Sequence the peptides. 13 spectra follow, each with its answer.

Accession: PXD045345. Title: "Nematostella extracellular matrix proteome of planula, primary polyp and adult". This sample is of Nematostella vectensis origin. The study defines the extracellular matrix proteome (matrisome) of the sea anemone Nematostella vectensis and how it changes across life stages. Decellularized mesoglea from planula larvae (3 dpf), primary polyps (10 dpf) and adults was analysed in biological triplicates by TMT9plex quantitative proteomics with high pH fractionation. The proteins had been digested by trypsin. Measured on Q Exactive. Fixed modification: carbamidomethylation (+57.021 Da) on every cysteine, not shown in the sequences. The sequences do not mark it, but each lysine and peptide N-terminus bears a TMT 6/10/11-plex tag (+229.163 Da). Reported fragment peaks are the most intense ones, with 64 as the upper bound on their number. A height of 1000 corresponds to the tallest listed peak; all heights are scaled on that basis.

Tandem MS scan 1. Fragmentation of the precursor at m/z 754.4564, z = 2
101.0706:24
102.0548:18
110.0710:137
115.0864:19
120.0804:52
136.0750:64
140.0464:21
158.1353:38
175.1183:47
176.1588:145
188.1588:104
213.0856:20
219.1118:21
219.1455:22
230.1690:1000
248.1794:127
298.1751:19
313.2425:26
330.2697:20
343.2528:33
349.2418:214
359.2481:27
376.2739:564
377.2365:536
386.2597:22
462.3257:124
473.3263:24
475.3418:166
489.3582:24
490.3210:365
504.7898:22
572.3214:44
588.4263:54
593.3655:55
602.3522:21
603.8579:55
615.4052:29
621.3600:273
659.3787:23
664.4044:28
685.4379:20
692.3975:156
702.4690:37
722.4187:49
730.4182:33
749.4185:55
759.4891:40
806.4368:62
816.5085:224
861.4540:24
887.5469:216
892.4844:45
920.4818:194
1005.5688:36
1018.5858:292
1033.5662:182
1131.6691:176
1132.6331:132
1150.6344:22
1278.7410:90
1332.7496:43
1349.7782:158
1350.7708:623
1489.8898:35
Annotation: 376.2739 y1 +K, 475.3418 y2 +V, 588.4263 y3 +L, 702.4690 y4 +N, 759.4891 y5 +G, 816.5085 y6 +G, 887.5469 y7 +A, 1018.5858 y8 +M, 1131.6691 y9 +I, 377.2365 b1 +F, 490.3210 b2 +I, 621.3600 b3 +M, 692.3975 b4 +A, 749.4185 b5 +G, 806.4368 b6 +G, 920.4818 b7 +N, 1033.5662 b8 +L, 1132.6331 b9 +V, 359.2481 y1-NH3, 685.4379 y4-NH3, 349.2418 a1, 462.3257 a2, 593.3655 a3, 664.4044 a4, 892.4844 a7, 1005.5688 a8, 120.0804 Imm-F, 230.1690 whole tag
Candidates, best first:
1) FIMAGGNLVK [99%]
Modifications: only the fixed ones; Intensity explained: 70%; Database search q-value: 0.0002; Taxon: Nematostella vectensis; Precursor neutral mass: 1506.898 Da

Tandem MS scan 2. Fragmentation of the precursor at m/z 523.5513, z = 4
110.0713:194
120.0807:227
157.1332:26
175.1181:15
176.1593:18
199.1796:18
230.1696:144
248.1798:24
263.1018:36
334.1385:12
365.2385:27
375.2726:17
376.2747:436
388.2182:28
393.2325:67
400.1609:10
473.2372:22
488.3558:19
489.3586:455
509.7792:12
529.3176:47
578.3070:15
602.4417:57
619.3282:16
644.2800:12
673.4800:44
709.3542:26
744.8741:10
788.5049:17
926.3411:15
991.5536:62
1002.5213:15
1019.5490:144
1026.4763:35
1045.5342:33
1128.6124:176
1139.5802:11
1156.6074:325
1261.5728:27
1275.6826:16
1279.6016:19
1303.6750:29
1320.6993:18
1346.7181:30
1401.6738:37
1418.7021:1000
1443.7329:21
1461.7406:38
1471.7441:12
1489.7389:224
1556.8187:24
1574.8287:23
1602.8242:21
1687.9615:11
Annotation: 376.2747 y1 +K, 489.3586 y2 +I, 602.4417 y3 +I, 673.4800 y4 +A, 788.5049 y5 +D, 393.2325 b1 +Y, 619.3282 b3 +PE, 388.2182 b4++ +R, 1019.5490 b6 +PF, 1156.6074 b7 +H, 1303.6750 b8 +F, 1418.7021 b9 +D, 1489.7389 b10 +A, 1602.8242 b11 +I, 1002.5213 b6-NH3, 1139.5802 b7-NH3, 1401.6738 b9-NH3, 365.2385 a1, 991.5536 a6, 1128.6124 a7, 1275.6826 a8, 1461.7406 a10, 1574.8287 a11, 263.1018 internal-FD, 334.1385 internal-FDA, 400.1609 internal-HFD, 644.2800 internal-PFHFD, 110.0713 Imm-H, 120.0807 Imm-F, 230.1696 whole tag
Candidates, best first:
1) YPERPFHFDAIIK [99%]
Modifications: only the fixed ones; Intensity explained: 88%; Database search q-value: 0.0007; Taxon: Nematostella vectensis; Precursor neutral mass: 2090.176 Da

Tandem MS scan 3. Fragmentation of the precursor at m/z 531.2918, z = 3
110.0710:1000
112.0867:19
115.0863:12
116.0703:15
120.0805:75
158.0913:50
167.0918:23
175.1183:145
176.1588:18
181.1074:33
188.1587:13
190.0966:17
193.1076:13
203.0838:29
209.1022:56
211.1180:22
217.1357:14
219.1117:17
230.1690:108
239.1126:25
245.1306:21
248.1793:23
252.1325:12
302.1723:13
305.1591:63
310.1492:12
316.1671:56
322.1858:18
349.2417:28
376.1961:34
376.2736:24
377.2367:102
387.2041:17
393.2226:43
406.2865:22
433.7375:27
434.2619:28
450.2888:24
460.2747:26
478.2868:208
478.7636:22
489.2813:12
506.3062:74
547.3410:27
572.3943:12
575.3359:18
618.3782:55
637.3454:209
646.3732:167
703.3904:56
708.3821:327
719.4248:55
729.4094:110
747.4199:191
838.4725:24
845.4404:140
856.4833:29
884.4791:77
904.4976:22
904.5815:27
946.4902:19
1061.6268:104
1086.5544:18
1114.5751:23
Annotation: 175.1183 y1 +R, 322.1858 y2 +F, 393.2226 y3 +A, 506.3062 y4 +L, 637.3454 y5 +M, 708.3821 y6 +A, 845.4404 y7 +H, 946.4902 y8 +T, 1114.5751 y10 +PA, 377.2367 b1 +F, 478.2868 b2 +T, 575.3359 b3 +P, 646.3732 b4 +A, 747.4199 b5 +T, 884.4791 b6 +H, 1086.5544 b8 +AM, 158.0913 y1-NH3, 305.1591 y2-NH3, 376.1961 y3-NH3, 489.2813 y4-NH3, 460.2747 b2-H2O, 729.4094 b5-H2O, 433.7375 b6-H2O++, 349.2417 a1, 450.2888 a2, 547.3410 a3, 618.3782 a4, 719.4248 a5, 856.4833 a6, 181.1074 internal-HA-CO, 203.0838 internal-AM, 209.1022 internal-HA, 211.1180 internal-TH-CO, 217.1357 internal-ML-CO, 219.1117 internal-AF, 239.1126 internal-TH, 245.1306 internal-ML, 310.1492 internal-ATH, 316.1671 internal-AML, 387.2041 internal-AMLA, 110.0710 Imm-H, 112.0867 Imm-R-NH3, 120.0805 Imm-F, 230.1690 whole tag
Candidates, best first:
1) FTPATHAMLAFR [99%]
Modifications: only the fixed ones; Intensity explained: 88%; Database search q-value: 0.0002; Taxon: Nematostella vectensis; Precursor neutral mass: 1590.854 Da

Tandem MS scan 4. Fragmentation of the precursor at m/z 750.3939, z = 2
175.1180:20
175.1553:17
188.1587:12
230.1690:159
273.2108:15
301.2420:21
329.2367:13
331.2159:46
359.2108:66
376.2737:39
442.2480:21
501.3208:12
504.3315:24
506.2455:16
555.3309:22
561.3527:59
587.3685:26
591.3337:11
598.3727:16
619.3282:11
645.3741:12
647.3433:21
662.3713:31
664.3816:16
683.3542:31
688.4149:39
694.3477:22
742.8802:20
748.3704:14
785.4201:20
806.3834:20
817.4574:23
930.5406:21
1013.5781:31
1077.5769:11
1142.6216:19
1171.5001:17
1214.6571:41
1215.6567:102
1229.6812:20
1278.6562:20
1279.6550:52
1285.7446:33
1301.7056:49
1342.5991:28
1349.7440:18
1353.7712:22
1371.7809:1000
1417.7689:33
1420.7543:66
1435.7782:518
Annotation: 376.2737 y1 +K, 504.3315 y2 +Q, 359.2108 b1 +E, 506.2455 b2 +M(+15.99), 619.3282 b3 +L, 748.3704 b4 +E, 587.3685 y3-CH4SO, 688.4149 y4-CH4SO, 817.4574 y5-CH4SO, 930.5406 y6-CH4SO, 1077.5769 y7-CH4SO, 442.2480 b2-CH4SO, 555.3309 b3-CH4SO, 785.4201 b5-CH4SO, 331.2159 a1, 591.3337 a3, 230.1690 whole tag
Candidates, best first:
1) EM(+15.99)LETM(+15.99)QK [90%]
Modifications: oxidation on M2 and oxidation on M6; Intensity explained: 19%; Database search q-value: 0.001; Taxon: Nematostella vectensis; Precursor neutral mass: 1498.773 Da

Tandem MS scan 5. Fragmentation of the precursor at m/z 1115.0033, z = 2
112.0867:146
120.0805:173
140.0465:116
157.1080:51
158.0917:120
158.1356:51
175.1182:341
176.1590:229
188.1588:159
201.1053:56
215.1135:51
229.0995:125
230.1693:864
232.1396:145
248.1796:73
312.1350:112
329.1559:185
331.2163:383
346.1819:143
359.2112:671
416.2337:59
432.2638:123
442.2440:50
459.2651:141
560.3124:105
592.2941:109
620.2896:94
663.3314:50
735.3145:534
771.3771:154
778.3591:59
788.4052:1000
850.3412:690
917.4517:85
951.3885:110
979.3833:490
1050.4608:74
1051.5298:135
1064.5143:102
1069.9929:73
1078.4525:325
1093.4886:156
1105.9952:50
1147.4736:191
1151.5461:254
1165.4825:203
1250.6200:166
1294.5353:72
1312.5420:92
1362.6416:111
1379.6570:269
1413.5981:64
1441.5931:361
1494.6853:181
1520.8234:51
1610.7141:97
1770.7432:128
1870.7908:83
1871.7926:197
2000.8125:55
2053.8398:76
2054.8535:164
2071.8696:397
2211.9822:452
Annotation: 175.1182 y1 +R, 232.1396 y2 +G, 346.1819 y3 +N, 459.2651 y4 +L, 560.3124 y5 +T, 788.4052 y7 +PM, 917.4517 y8 +E, 1064.5143 y9 +F, 1151.5461 y10 +S, 1250.6200 y11 +V, 1379.6570 y12 +E, 1494.6853 y13 +D, 1870.7908 y16 +TCD, 359.2112 b1 +E, 620.2896 b3 +TC, 735.3145 b4 +D, 850.3412 b5 +D, 979.3833 b6 +E, 1078.4525 b7 +V, 1165.4825 b8 +S, 1312.5420 b9 +F, 1441.5931 b10 +E, 1770.7432 b13 +PMT, 157.1080 y1-H2O, 158.0917 y1-NH3, 215.1135 y2-NH3, 329.1559 y3-NH3, 771.3771 y7-NH3, 1362.6416 y12-NH3, 442.2440 b2-H2O, 1147.4736 b8-H2O, 1294.5353 b9-H2O, 331.2163 a1, 432.2638 a2, 592.2941 a3, 951.3885 a6, 1050.4608 a7, 1413.5981 a10, 1105.9952 precursor-H2O++, 201.1053 internal-PM-CO, 229.0995 internal-PM, 112.0867 Imm-R-NH3, 120.0805 Imm-F, 230.1693 whole tag
Candidates, best first:
1) ETCDDEVSFEPMTLNGR [99%]
Modifications: only the fixed ones; Intensity explained: 78%; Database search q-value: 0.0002; Taxon: Nematostella vectensis; Precursor neutral mass: 2227.992 Da

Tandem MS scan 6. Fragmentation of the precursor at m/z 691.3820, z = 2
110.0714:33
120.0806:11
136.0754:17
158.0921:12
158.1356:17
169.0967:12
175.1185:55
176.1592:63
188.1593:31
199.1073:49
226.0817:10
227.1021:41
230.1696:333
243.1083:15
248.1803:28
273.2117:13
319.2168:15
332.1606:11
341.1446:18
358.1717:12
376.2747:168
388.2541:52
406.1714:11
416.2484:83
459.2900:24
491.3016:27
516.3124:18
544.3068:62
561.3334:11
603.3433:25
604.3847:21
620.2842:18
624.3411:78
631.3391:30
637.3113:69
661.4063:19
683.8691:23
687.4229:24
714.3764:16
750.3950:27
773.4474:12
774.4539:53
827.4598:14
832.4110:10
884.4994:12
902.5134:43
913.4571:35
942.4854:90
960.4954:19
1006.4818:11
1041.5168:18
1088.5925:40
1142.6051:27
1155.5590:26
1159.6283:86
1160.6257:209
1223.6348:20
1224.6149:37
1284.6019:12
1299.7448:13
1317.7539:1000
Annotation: 376.2747 y1 +K, 491.3016 y2 +D, 604.3847 y3 +L, 416.2484 b1 +W, 544.3068 b2 +Q, 631.3391 b3 +S, 1006.4818 b6 +M(+15.99)LD, 687.4229 y4-CH4SO, 774.4539 y5-CH4SO, 902.5134 y6-CH4SO, 714.3764 b4-CH4SO, 827.4598 b5-CH4SO, 942.4854 b6-CH4SO, 388.2541 a1, 516.3124 a2, 603.3433 a3, 230.1696 whole tag
Candidates, best first:
1) WQSM(+15.99)LDK [90%]
Modifications: oxidation on M4; Intensity explained: 32%; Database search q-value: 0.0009; Taxon: Nematostella vectensis; Precursor neutral mass: 1380.749 Da

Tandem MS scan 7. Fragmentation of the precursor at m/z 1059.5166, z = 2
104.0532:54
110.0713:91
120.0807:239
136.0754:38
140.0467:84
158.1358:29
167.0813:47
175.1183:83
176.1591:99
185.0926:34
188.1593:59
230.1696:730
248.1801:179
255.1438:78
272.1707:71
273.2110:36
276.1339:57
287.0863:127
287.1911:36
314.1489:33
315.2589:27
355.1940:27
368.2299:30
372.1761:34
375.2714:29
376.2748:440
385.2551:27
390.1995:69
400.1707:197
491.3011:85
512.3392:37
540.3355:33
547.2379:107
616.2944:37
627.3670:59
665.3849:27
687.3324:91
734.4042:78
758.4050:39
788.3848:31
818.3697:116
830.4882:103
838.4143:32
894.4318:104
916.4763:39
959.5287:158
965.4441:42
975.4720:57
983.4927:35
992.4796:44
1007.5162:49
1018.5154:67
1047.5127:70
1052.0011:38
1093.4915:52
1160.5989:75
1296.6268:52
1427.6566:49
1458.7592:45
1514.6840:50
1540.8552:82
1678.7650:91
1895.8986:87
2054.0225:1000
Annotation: 376.2748 y1 +K, 491.3011 y2 +D, 734.4042 y4 +GW, 894.4318 y5 +C, 1007.5162 y6 +I, 1296.6268 y9 +GTM, 1427.6566 y10 +M, 1514.6840 y11 +S, 287.1911 b1 +G, 540.3355 b4-CH4SO, 627.3670 b5-CH4SO, 758.4050 b6-CH4SO, 916.4763 b8-CH4SO, 1047.5127 b9-CH4SO, 1093.4915 b9-H2O, 1160.5989 b10-CH4SO, 1678.7650 b14-CH4SO, 104.0532 Imm-M, 230.1696 whole tag
Candidates, best first:
1) GM(+15.99)GLSMGTMICGWDK [95%]
Modifications: oxidation on M2; Intensity explained: 35%; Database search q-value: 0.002; Taxon: Nematostella vectensis; Precursor neutral mass: 2117.019 Da

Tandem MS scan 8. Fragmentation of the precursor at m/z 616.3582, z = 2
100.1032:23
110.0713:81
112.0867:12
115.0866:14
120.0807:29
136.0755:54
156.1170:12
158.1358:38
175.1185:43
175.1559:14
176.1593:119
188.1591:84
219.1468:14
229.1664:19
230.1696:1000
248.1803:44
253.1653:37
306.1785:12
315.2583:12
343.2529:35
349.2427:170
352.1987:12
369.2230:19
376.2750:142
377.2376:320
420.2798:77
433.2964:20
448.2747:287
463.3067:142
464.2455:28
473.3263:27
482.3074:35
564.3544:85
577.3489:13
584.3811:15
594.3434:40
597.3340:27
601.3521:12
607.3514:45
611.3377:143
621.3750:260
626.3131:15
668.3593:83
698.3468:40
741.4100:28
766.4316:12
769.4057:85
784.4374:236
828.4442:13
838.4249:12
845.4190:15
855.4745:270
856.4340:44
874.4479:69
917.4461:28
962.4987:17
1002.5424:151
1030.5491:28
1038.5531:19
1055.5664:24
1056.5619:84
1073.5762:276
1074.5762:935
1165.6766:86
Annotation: 376.2750 y1 +K, 463.3067 y2 +S, 564.3544 y3 +T, 621.3750 y4 +G, 784.4374 y5 +Y, 855.4745 y6 +A, 377.2376 b1 +F, 448.2747 b2 +A, 611.3377 b3 +Y, 668.3593 b4 +G, 769.4057 b5 +T, 856.4340 b6 +S, 766.4316 y5-H2O, 838.4249 b6-H2O, 349.2427 a1, 420.2798 a2, 741.4100 a5, 828.4442 a6, 607.3514 precursor-H2O++, 120.0807 Imm-F, 136.0755 Imm-Y, 230.1696 whole tag
Candidates, best first:
1) FAYGTSK [99%]
Modifications: only the fixed ones; Intensity explained: 57%; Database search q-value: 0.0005; Taxon: Nematostella vectensis; Precursor neutral mass: 1230.702 Da

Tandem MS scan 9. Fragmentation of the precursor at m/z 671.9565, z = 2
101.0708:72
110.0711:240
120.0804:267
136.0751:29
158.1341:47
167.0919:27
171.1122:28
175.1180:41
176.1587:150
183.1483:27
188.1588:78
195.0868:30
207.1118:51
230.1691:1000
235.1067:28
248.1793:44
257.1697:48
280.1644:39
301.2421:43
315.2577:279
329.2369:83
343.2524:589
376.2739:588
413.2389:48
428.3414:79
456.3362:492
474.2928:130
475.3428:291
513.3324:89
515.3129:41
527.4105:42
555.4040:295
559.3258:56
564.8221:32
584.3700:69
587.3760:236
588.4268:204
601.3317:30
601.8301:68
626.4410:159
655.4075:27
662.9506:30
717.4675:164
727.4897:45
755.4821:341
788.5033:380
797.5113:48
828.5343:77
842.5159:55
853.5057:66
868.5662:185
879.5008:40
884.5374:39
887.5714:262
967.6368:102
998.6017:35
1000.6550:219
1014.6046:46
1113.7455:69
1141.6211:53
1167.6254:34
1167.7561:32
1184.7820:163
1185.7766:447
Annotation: 376.2739 y1 +K, 475.3428 y2 +V, 588.4268 y3 +I, 717.4675 y4 +E, 788.5033 y5 +A, 887.5714 y6 +V, 1000.6550 y7 +L, 343.2524 b1 +L, 456.3362 b2 +L, 555.4040 b3 +V, 626.4410 b4 +A, 755.4821 b5 +E, 868.5662 b6 +I, 967.6368 b7 +V, 315.2577 a1, 428.3414 a2, 527.4105 a3, 727.4897 a5, 662.9506 precursor-H2O++, 171.1122 internal-VA, 413.2389 internal-LVAE, 230.1691 whole tag
Candidates, best first:
1) LLVAEIVK [99%]
Modifications: only the fixed ones; Intensity explained: 64%; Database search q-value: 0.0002; Taxon: Nematostella vectensis; Precursor neutral mass: 1341.898 Da

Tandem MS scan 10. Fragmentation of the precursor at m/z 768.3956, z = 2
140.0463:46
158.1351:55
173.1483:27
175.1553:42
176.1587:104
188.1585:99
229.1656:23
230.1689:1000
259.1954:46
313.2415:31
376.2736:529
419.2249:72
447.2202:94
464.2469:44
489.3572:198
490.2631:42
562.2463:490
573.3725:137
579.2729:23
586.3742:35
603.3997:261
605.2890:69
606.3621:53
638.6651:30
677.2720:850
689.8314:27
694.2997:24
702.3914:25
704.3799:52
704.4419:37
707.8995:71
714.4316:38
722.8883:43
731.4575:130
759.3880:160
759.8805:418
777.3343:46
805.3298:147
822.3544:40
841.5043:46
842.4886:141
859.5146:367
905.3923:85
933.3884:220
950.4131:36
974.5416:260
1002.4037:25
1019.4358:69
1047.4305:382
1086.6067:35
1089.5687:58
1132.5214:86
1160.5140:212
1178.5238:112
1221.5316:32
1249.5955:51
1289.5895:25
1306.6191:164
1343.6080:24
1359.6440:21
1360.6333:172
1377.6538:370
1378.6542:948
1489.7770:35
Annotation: 376.2736 y1 +K, 489.3572 y2 +L, 603.3997 y3 +N, 731.4575 y4 +Q, 859.5146 y5 +Q, 974.5416 y6 +D, 1089.5687 y7 +D, 1249.5955 y8 +C, 447.2202 b2 +GC, 562.2463 b3 +D, 677.2720 b4 +D, 805.3298 b5 +Q, 933.3884 b6 +Q, 1047.4305 b7 +N, 1160.5140 b8 +L, 586.3742 y3-NH3, 714.4316 y4-NH3, 842.4886 y5-NH3, 259.1954 a1, 419.2249 a2, 777.3343 a5, 905.3923 a6, 1019.4358 a7, 1132.5214 a8, 759.3880 precursor-H2O++, 759.8805 precursor-NH3++, 230.1689 whole tag
Candidates, best first:
1) GCDDQQNLK [99%]
Modifications: only the fixed ones; Intensity explained: 67%; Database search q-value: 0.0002; Taxon: Nematostella vectensis; Precursor neutral mass: 1534.777 Da

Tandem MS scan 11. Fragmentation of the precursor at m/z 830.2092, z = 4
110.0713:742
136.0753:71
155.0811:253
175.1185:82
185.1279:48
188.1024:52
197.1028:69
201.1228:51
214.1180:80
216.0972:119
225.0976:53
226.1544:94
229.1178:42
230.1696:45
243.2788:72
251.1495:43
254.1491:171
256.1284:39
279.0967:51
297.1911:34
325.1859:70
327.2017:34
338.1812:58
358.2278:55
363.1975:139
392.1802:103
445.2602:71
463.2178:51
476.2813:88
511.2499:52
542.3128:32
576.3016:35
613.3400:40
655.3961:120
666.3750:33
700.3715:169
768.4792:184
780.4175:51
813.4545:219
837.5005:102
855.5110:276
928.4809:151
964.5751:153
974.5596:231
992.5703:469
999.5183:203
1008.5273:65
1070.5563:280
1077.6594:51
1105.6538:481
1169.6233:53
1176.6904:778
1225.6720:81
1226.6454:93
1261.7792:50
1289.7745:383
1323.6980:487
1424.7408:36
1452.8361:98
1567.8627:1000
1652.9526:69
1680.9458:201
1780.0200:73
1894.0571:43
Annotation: 175.1185 y1 +R, 363.1975 y3 +ST, 476.2813 y4 +I, 613.3400 y5 +H, 700.3715 y6 +S, 813.4545 y7 +L, 928.4809 y8 +D, 999.5183 y9 +A, 1070.5563 y10 +A, 1169.6233 y11 +V, 1226.6454 y12 +G, 1323.6980 y13 +P, 1424.7408 y14 +T, 358.2278 b1 +Q, 445.2602 b2 +S, 542.3128 b3 +P, 655.3961 b4 +L, 768.4792 b5 +I, 855.5110 b6 +S, 992.5703 b7 +H, 1105.6538 b8 +L, 1176.6904 b9 +A, 1289.7745 b10 +L, 1452.8361 b11 +Y, 1567.8627 b12 +D, 1680.9458 b13 +I, 1780.0200 b14 +V, 1894.0571 b15 +N, 837.5005 b6-H2O, 974.5596 b7-H2O, 964.5751 a7, 1077.6594 a8, 1261.7792 a10, 1652.9526 a13, 155.0811 internal-PG, 185.1279 internal-LA, 188.1024 internal-NT-CO, 197.1028 internal-SH-CO, 201.1228 internal-IS, 214.1180 internal-VN, 216.0972 internal-NT, 225.0976 internal-SH, 229.1178 internal-DI, 251.1495 internal-HL, 254.1491 internal-PGV, 256.1284 internal-TPG, 279.0967 internal-YD, 325.1859 internal-PGVA, 327.2017 internal-IVN, 338.1812 internal-ISH, 392.1802 internal-LYD, 463.2178 internal-ALYD, 511.2499 internal-PGVAAD, 110.0713 Imm-H, 136.0753 Imm-Y, 230.1696 whole tag
Candidates, best first:
1) QSPLISHLALYDIVNTPGVAADLSHISTR [99%]
Modifications: only the fixed ones; Intensity explained: 95%; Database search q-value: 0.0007; Taxon: Nematostella vectensis; Precursor neutral mass: 3316.808 Da

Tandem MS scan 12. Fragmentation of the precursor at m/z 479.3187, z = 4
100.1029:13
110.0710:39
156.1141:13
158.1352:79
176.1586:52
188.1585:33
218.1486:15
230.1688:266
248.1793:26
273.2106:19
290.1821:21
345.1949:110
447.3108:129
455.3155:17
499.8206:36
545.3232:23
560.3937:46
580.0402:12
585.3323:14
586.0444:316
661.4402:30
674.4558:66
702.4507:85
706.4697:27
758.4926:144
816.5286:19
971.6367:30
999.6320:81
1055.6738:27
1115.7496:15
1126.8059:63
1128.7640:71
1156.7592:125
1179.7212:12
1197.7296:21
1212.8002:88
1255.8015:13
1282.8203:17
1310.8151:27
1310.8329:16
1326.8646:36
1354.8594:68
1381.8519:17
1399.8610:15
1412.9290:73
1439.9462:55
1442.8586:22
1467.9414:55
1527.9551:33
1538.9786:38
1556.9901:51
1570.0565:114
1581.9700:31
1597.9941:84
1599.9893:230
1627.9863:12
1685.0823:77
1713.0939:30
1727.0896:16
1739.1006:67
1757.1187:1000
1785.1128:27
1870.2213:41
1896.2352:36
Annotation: 447.3108 y2 +AK, 560.3937 y3 +I, 661.4402 y4 +T, 758.4926 y5 +P, 1115.7496 y6 +K, 1212.8002 y7 +P, 1570.0565 y8 +K, 345.1949 b1 +D, 702.4507 b2 +K, 1156.7592 b4 +PK, 1354.8594 b6 +PT, 1467.9414 b7 +I, 1538.9786 b8 +A, 674.4558 a2, 1128.7640 a4, 1326.8646 a6, 1439.9462 a7, 230.1688 whole tag
Candidates, best first:
1) DKPKPTIAK [99%]
Modifications: only the fixed ones; Intensity explained: 34%; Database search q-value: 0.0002; Taxon: Nematostella vectensis; Precursor neutral mass: 1913.246 Da

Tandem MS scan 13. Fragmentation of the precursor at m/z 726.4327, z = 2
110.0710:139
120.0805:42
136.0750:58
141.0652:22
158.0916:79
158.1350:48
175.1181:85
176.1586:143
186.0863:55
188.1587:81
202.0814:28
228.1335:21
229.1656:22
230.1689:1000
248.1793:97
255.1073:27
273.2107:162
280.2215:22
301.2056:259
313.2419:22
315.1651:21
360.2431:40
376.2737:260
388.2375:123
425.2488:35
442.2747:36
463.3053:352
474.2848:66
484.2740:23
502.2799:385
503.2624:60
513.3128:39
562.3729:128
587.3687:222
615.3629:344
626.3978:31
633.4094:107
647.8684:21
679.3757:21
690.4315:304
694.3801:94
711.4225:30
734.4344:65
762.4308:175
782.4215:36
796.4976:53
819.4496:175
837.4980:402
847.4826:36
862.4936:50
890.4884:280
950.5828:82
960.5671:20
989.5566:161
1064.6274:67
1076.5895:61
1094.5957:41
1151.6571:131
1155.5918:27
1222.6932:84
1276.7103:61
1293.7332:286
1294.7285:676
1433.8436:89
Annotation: 376.2737 y1 +K, 463.3053 y2 +S, 562.3729 y3 +V, 633.4094 y4 +A, 690.4315 y5 +G, 837.4980 y6 +F, 950.5828 y7 +I, 1064.6274 y8 +N, 1151.6571 y9 +S, 301.2056 b1 +A, 388.2375 b2 +S, 502.2799 b3 +N, 615.3629 b4 +I, 762.4308 b5 +F, 819.4496 b6 +G, 890.4884 b7 +A, 989.5566 b8 +V, 1076.5895 b9 +S, 484.2740 b3-H2O, 273.2107 a1, 360.2431 a2, 474.2848 a3, 587.3687 a4, 734.4344 a5, 862.4936 a7, 202.0814 internal-SN, 228.1335 internal-NI, 315.1651 internal-SNI, 120.0805 Imm-F, 230.1689 whole tag
Candidates, best first:
1) ASNIFGAVSK [99%]
Modifications: only the fixed ones; Intensity explained: 67%; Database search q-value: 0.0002; Taxon: Nematostella vectensis; Precursor neutral mass: 1450.851 Da